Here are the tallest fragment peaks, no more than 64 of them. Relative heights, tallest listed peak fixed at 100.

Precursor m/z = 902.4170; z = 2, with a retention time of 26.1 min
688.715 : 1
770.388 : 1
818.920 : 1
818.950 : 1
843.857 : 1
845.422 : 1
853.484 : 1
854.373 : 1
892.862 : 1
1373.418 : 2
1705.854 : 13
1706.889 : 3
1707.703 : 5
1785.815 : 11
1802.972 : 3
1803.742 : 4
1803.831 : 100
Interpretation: S(ph)PVREPVDNLSPEER
Posterior probability: 60%
Could also be: something else 40%
Precursor neutral mass: 1802.819 Da
Assignments:
ion	m/z
y13++	770.388
y14++	818.920
prec	1803.831

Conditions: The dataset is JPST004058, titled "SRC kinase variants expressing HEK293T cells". The material is from Homo sapiens. Sample details: strain: HEK293T; material: cell lysate; extract: TiO2 phosphopeptide enrichment. Protease for the digest: trypsin.